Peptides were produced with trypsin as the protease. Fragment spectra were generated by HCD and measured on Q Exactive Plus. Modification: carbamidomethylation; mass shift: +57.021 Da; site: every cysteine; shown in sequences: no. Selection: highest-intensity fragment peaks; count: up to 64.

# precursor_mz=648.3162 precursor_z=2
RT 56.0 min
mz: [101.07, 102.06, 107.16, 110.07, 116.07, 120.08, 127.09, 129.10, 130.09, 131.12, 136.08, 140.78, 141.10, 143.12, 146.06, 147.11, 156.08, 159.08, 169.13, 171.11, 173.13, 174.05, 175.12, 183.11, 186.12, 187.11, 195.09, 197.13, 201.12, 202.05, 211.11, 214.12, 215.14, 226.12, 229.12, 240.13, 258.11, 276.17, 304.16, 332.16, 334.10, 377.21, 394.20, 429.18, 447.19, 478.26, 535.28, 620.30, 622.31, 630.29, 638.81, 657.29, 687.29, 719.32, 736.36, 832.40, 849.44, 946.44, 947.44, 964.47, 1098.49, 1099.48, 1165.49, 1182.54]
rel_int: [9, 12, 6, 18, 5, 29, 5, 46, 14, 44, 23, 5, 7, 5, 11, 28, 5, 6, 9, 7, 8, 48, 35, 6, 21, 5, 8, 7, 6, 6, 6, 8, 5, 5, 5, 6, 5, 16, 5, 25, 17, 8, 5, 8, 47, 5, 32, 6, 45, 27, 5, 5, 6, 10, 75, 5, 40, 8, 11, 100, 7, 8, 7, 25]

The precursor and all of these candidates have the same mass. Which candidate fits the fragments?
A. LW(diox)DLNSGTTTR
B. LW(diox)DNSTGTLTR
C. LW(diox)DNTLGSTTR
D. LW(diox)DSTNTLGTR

Selected: A, LW(diox)DLNSGTTTR. Series b and y, matched ions: 12 for A, 7 for B, 8 for C and 7 for D.

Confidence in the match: fairly confident, 90%
Peak assignments:
159.08: int. GT
175.12: y1
201.12: int. DL-28
229.12: int. DL
276.17: y2
304.16: a2
332.16: b2
334.10: int. W(diox)D
377.21: y3
429.18: b3-18
447.19: b3
478.26: y4
535.28: y5
622.31: y6
657.29: b5-17
719.32: y7-17
736.36: y7
849.44: y8
947.44: y9-17
964.47: y9
1182.54: y10